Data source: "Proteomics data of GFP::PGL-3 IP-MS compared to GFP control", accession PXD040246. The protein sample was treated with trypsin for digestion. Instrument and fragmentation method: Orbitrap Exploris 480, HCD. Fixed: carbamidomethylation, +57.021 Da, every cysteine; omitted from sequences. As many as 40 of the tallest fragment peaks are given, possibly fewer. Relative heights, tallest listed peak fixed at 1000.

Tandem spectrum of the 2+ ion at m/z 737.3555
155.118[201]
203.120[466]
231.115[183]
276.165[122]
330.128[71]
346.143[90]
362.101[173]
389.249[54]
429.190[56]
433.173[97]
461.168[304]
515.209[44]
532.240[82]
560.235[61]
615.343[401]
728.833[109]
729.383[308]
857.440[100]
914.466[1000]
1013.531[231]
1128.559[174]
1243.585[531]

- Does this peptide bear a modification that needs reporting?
  None.

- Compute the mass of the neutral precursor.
  (m/z − 1.00728) × 2 = 1472.696 Da.

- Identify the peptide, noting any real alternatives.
  1) VMDDVGQNPEITR (99%)

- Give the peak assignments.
  a2+ 203.120 | b2+ 231.115 | y2+ 276.165 | internal DDV 330.128 | b3+ 346.143 | internal MDD 362.101 | y3+ 389.249 | a4+ 433.173 | b4+ 461.168 | a5+ 532.240 | b5+ 560.235 | y5+ 615.343 | p-NH3++ 728.833 | y6+ 729.383 | y7+ 857.440 | y8+ 914.466 | y9+ 1013.531 | y10+ 1128.559 | y11+ 1243.585